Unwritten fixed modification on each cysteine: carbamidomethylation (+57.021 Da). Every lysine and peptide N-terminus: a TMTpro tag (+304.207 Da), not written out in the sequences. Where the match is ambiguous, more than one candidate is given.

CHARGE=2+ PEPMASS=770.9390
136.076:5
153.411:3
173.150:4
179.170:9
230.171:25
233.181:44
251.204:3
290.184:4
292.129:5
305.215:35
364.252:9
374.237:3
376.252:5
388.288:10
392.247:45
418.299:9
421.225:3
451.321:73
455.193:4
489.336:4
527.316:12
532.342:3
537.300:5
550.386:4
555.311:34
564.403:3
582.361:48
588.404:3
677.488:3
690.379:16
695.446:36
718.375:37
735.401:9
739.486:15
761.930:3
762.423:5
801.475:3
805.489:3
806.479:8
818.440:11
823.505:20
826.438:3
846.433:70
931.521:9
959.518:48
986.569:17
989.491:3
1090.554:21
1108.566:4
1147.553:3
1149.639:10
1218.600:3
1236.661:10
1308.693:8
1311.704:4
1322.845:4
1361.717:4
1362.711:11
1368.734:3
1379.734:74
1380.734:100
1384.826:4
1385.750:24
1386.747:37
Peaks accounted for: 136.08 (immonium Y), 292.13 (YQ internal), 305.22 (intact tag), 364.25 (a1), 392.25 (b1), 451.32 (y1), 455.19 (YYQ internal), 527.32 (a2), 537.30 (b2-H2O), 555.31 (b2), 582.36 (y2), 690.38 (a3), 695.45 (y3), 718.38 (b3), 761.93 (prec-H2O^2), 762.42 (prec-NH3^2), 805.49 (y4-H2O), 806.48 (y4-NH3), 818.44 (a4), 823.51 (y4), 846.43 (b4), 931.52 (a5), 959.52 (b5), 986.57 (y5), 1090.55 (b6), 1149.64 (y6)
Possible identities:
1. SYYQLMK: almost certain, 99%
Modifications: only the fixed ones
Monoisotopic mass: 1539.8616 Da
Explained intensity: 56%
Bond coverage: 6 of 6
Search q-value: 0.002
From protein: Spermidine synthase (SRM, P19623)
Location: 188-194
Species: Homo sapiens
Cleavage: one end was not made by the enzyme
Order not shown by the fragments: none

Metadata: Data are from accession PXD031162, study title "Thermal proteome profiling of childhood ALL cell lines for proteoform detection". Sample organism: Homo sapiens. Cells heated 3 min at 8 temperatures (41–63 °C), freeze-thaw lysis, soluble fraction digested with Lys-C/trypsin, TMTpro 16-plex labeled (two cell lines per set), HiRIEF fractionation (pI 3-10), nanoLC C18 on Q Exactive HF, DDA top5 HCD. Sample details: material: cells; health: childhood B cell precursor acute lymphoblastic leukemia; extract: soluble protein after heat treatment; fraction: 56. Digestion protease: trypsin. Precursors were fragmented using HCD; instrument: Q Exactive HF.